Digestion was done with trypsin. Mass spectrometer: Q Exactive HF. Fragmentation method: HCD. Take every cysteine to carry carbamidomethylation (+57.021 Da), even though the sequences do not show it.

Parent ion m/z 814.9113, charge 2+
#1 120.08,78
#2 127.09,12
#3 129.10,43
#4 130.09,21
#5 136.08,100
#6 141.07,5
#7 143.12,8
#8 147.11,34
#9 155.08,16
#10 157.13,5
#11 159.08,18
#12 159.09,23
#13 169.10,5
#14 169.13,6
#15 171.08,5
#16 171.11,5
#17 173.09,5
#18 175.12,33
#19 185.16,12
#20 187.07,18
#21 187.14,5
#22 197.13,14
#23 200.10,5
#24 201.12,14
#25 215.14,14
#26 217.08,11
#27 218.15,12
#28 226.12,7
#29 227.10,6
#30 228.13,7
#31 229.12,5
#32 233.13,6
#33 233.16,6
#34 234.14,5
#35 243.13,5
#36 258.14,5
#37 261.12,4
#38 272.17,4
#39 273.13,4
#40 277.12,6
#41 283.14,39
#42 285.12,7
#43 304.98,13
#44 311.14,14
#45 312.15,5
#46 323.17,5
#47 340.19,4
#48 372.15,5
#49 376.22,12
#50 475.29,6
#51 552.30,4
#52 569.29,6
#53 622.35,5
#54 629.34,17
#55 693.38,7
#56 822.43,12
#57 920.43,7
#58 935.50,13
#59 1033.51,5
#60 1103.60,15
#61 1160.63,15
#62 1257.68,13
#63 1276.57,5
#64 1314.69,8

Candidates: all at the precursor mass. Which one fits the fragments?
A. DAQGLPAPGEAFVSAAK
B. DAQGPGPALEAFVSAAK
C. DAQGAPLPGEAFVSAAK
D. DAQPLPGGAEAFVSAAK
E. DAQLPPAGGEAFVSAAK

Candidate B.

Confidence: 99%
Interpreted peaks: {"y1 +K": 147.11, "y2 +A": 218.15, "y4 +SA": 376.22, "y5 +V": 475.29, "y6 +F": 622.35, "y7 +A": 693.38, "y8 +E": 822.43, "y9 +L": 935.50, "y11 +PA": 1103.60, "y11++": 552.30, "y12 +G": 1160.63, "y13 +P": 1257.68, "y13++": 629.34, "y14 +G": 1314.69, "b2 +DA": 187.07, "b4 +QG": 372.15, "y1-H2O": 129.10, "y1-NH3": 130.09, "y2-NH3": 201.12, "a2": 159.08, "GPA internal": 226.12, "VSA internal": 258.14, "PGPA internal": 323.17, "immonium F": 120.08}